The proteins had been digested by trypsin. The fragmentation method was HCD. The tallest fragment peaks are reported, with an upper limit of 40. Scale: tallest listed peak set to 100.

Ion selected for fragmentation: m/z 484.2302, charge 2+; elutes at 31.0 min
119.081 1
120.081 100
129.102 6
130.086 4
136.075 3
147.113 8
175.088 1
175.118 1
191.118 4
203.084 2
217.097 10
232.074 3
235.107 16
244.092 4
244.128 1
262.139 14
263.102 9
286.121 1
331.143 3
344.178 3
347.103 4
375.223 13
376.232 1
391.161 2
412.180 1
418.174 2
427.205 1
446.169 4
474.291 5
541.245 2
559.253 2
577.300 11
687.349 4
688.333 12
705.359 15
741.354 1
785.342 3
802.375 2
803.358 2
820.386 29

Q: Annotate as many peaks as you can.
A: immonium F at 120.081; y1-18 at 129.102; y1-17 at 130.086; y1 at 147.113; int(CV-28) at 175.088; int(CV) at 203.084; int(QC) at 232.074; a2 at 235.107; int(DQ) at 244.092; y2-18 at 244.128; y2 at 262.139; b2 at 263.102; int(QCV) at 331.143; y6-18^2+ at 344.178; int(DQC) at 347.103; y3 at 375.223; b3 at 391.161; int(DQCV) at 446.169; y4 at 474.291; y5 at 577.300; y6-18 at 687.349; y6-17 at 688.333; y6 at 705.359; y7-18 at 802.375; y7-17 at 803.358; y7 at 820.386

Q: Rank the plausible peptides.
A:
1) FDQCVLDK, 99%

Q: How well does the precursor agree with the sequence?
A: That is an error of -2.3 ppm, since the calculated m/z is 484.2313.